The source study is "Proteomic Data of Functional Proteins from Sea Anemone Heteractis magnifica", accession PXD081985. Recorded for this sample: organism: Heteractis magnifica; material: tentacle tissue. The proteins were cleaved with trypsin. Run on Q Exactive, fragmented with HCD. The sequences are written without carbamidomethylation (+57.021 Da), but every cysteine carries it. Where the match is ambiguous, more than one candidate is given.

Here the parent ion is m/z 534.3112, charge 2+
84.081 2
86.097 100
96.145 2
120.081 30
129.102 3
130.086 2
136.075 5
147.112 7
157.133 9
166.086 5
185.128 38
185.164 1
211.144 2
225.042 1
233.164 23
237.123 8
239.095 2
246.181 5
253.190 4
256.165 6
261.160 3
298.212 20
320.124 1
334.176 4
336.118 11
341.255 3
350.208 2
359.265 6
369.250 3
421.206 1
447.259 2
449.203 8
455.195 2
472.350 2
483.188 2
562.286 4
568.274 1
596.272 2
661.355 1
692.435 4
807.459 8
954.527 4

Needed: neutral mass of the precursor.
The m/z less the proton mass (1.00728), all multiplied by 2, is 1066.608 Da.

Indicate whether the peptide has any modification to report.
Yes, namely deamidation on N3.

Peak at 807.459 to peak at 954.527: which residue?
The spacing of 147.068 matches phenylalanine (F), whose residue mass is 147.068.

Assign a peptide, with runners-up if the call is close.
IFN(+0.98)GYILVK
Posterior probability: 0.99

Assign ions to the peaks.
K-NH3 immonium 84.08 | L/I immonium 86.10 | F immonium 120.08 | y1-H2O 129.10 | y1-NH3 130.09 | Y immonium 136.08 | y1 147.11 | a2 233.16 | y2 246.18 | b2 261.16 | int FN(+0.98)G 320.12 | int GYI 334.18 | int N(+0.98)GY 336.12 | y3-H2O 341.26 | y3 359.27 | int GYIL 447.26 | int N(+0.98)GYI 449.20 | y4 472.35 | int FN(+0.98)GY 483.19 | a5 568.27 | b5 596.27 | y6 692.44 | y7 807.46 | y8 954.53